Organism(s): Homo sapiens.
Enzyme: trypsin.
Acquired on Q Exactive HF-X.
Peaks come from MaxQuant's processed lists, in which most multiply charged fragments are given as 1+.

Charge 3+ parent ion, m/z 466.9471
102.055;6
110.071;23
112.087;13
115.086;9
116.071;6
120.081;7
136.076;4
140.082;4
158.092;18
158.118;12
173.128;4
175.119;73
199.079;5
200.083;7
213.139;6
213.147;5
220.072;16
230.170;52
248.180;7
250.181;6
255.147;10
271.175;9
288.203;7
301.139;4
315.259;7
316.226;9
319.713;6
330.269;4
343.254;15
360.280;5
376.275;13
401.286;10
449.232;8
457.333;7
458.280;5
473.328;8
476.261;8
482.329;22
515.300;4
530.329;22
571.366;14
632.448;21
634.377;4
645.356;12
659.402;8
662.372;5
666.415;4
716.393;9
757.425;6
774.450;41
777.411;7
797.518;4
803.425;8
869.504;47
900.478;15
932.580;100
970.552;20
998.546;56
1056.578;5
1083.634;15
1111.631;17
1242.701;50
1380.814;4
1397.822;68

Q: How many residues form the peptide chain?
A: Length: 10 residues.

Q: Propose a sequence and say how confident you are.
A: [TMT6plex]-LRPSADELLR - confident, 99%

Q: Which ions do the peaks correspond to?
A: 102.055 is immonium E; 112.087 is immonium R-17; 158.092 is y(1)-17; 175.119 is y(1); 230.170 is whole tag; 250.181 is b(2)^2; 271.175 is y(2)-17; 288.203 is y(2); 315.259 is a(1); 343.254 is b(1); 401.286 is y(3); 482.329 is b(2)-17; 530.329 is y(4); 645.356 is y(5); 666.415 is b(4)-17; 716.393 is y(6); 803.425 is y(7); 869.504 is b(6); 900.478 is y(8); 970.552 is a(7); 998.546 is b(7); 1056.578 is y(9); 1083.634 is a(8); 1111.631 is b(8)

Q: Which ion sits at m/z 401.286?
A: The m/z 401.286 peak is y(3), meaning the last 3 residues (LLR), charge 1+.

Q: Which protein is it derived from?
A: Mitogen-activated protein kinase kinase kinase 2 (MAP3K2, Q9Y2U5), residues 603 to 612.